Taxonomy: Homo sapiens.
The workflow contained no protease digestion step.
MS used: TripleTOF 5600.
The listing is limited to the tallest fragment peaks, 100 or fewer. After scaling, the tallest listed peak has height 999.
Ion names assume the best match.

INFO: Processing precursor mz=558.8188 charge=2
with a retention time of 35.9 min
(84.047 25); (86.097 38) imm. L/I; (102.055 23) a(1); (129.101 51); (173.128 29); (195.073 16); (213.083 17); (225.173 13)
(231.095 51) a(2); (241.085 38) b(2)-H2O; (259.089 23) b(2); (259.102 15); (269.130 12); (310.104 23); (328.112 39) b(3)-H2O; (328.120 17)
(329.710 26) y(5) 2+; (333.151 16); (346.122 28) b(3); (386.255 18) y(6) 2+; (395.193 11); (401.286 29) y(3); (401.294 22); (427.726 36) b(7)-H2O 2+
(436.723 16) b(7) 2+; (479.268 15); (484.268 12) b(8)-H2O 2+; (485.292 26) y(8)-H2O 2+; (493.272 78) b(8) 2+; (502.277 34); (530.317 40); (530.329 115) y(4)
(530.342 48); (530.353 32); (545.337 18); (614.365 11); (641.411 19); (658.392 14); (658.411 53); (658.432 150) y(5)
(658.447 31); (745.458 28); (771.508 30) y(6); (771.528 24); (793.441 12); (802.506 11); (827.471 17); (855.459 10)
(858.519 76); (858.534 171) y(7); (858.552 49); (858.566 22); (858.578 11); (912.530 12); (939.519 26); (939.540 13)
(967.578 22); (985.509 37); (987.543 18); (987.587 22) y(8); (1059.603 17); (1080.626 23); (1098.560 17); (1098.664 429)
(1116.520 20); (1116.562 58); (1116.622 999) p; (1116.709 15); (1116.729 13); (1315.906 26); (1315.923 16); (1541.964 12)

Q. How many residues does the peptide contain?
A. 9 residues.

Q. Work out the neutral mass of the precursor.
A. 1115.623 Da; that is (m/z − 1.00728) times 2.

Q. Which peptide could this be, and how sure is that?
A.
1. EESLKERLI [0.99]